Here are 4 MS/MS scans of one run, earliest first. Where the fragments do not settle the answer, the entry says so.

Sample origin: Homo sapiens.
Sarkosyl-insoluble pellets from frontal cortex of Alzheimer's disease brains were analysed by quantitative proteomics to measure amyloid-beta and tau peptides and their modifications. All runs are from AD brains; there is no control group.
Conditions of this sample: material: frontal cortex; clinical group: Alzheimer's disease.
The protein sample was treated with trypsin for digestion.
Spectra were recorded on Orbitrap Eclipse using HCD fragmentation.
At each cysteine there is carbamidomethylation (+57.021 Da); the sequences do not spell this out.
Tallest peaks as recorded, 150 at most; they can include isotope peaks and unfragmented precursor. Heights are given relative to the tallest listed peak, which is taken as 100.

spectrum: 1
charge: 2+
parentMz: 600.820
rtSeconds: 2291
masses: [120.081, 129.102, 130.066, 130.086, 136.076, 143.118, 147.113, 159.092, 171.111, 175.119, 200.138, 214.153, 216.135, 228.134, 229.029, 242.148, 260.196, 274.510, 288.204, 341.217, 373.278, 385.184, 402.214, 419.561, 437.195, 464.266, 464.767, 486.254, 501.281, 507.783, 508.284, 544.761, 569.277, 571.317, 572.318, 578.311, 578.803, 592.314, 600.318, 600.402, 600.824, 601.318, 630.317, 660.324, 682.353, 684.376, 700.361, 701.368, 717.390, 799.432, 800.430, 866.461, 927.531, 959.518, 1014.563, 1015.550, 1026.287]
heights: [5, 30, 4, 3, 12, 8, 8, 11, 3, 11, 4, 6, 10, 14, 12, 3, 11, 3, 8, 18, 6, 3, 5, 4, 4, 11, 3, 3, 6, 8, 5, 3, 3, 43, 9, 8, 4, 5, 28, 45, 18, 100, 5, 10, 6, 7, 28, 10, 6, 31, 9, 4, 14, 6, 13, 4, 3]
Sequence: WSKVEPGELR
Chance of being right: 99%
PTMs: none | Intensity explained: 41%
Ions assigned:
175.119 y1
288.204 y2
571.317 y5
700.361 y6
799.432 y7
927.531 y8
464.266 y8++
1014.563 y9
507.783 y9++
402.214 b3
501.281 b4
630.317 b5
682.353 y6-H2O
385.184 b3-NH3
592.314 prec-NH3++
600.824 prec++
216.135 int SK
159.092 Imm-W
464.767 y8++ isotope
508.284 y9++ isotope
572.318 y5 isotope
701.368 y6 isotope
800.430 y7 isotope

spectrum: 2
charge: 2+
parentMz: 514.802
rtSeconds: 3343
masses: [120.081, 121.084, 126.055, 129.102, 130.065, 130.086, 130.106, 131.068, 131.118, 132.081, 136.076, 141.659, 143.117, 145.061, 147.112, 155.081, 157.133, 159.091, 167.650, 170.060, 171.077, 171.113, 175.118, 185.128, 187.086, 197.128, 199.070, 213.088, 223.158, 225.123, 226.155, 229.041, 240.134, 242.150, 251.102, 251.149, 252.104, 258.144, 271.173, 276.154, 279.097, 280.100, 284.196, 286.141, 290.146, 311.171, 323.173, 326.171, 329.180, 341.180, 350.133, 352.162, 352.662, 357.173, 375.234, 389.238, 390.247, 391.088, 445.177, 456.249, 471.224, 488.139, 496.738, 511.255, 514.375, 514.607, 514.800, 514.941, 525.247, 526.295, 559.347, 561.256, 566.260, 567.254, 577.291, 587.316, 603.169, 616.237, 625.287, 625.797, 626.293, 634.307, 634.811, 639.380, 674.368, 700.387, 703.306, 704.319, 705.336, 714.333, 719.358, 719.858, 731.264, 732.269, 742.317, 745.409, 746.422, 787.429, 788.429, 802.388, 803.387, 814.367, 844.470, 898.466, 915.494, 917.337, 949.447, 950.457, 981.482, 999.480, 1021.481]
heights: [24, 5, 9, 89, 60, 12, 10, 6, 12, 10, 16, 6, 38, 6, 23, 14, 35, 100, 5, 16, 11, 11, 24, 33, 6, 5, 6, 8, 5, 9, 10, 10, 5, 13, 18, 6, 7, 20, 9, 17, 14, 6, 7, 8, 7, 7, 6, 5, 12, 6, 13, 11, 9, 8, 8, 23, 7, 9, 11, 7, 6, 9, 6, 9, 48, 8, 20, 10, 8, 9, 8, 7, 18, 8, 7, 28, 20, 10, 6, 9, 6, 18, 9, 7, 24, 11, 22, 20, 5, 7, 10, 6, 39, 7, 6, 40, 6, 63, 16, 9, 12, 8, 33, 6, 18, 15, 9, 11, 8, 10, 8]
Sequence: LAVADAVIEK
Chance of being right: 99%
PTMs: none | Intensity explained: 27%
Ions assigned:
147.112 y1
276.154 y2
389.238 y3
559.347 y5
674.368 y6
745.409 y7
844.470 y8
185.128 b2
284.196 b3
129.102 y1-H2O
130.086 y1-NH3
258.144 y2-H2O
271.173 y5-H2O++
329.180 y6-NH3++
157.133 a2
514.800 prec++
242.150 int AVA
286.141 int VAD
357.173 int AVAD
130.106 y1-H2O isotope

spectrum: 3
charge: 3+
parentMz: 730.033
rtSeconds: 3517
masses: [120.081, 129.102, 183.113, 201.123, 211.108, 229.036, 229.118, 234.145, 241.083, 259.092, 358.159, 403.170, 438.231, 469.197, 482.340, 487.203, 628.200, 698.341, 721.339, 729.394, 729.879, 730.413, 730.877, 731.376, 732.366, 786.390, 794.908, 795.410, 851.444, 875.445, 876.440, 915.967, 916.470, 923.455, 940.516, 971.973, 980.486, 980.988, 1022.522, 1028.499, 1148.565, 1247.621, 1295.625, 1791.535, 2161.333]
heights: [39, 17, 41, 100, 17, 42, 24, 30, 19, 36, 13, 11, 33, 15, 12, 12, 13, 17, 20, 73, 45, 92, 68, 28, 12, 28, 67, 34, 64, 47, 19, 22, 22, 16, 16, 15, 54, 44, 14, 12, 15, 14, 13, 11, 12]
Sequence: EVEELQGRPGAFPSETNLSK
Chance of being right: 90%
PTMs: none | Intensity explained: 62%
Ions assigned:
234.145 y2
875.445 y8
438.231 y8++
1022.522 y9
1247.621 y12
794.908 y15++
851.444 y16++
915.967 y17++
980.486 y18++
229.118 b2
358.159 b3
487.203 b4
129.102 y1-H2O
786.390 y15-NH3++
971.973 y18-NH3++
211.108 b2-H2O
469.197 b4-H2O
923.455 b8-H2O
1148.565 b11-H2O
1295.625 b12-H2O
201.123 a2
241.083 int EE-H2O
259.092 int EE
120.081 Imm-F
795.410 y15++ isotope
876.440 y8 isotope
916.470 y17++ isotope
980.988 y18++ isotope

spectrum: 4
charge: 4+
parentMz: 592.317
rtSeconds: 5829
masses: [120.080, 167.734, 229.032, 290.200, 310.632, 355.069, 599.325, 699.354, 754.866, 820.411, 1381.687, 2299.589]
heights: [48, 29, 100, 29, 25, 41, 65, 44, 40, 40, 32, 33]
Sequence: GLTIVGSVLEGTFLENHPQAQR
Chance of being right: 60%
Ions assigned:
599.325 y5
699.354 y12++
820.411 y14++
754.866 y13-H2O++
120.080 Imm-F